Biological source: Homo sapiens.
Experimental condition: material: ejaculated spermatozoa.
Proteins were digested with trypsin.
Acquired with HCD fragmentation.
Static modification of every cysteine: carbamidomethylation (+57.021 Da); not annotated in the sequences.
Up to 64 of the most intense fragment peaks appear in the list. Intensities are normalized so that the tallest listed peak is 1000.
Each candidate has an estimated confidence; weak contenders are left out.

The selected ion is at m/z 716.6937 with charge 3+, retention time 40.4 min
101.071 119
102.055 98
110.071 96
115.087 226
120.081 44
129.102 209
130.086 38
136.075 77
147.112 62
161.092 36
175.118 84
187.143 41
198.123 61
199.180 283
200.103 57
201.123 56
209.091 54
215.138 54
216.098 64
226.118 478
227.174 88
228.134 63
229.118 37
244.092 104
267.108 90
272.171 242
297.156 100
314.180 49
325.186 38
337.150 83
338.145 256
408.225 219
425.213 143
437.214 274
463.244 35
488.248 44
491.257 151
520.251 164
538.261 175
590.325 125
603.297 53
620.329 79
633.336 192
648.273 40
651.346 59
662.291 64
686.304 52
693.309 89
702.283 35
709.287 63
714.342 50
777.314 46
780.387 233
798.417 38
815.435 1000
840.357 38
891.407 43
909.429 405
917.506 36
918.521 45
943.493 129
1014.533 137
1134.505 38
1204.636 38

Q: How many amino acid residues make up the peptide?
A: Residue count: 19.

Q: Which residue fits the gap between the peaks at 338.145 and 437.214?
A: Taking the difference yields 99.069, in agreement with valine (V), residue mass 99.068.

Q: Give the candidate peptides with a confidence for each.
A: (+42.01)-SHAVTIEEPQAQPQVSQTR
How sure: firm

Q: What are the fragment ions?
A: {"101.071": "imm. Q", "102.055": "a1", "110.071": "imm. H", "175.118": "y1", "187.143": "internal-TI-CO", "198.123": "internal-PQ-CO", "200.103": "internal-QA", "201.123": "internal-VT", "215.138": "internal-TI", "216.098": "internal-SQ", "226.118": "internal-PQ", "228.134": "internal-QV", "267.108": "b2", "297.156": "internal-PQA", "325.186": "internal-PQV", "338.145": "b3", "408.225": "y7++", "425.213": "internal-PQAQ", "437.214": "b4", "463.244": "y8-H2O++", "491.257": "y4", "520.251": "b5-H2O", "538.261": "b5", "590.325": "y5", "603.297": "b11++", "620.329": "y11++", "633.336": "b6-H2O", "651.346": "b6", "780.387": "b7", "798.417": "y7-NH3", "815.435": "y7", "909.429": "b8", "943.493": "y8", "1014.533": "y9"}

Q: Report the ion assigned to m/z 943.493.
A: m/z 943.493 is assigned as y8, that is, the last 8 residues (QPQVSQTR), charge 1+.

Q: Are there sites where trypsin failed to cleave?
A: None.

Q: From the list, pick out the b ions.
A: b2, b3, b4, b5, b6, b7, b8 and b11.

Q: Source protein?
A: Cilia- and flagella-associated protein 91 (CFAP91, Q7Z4T9), residues 2 to 20.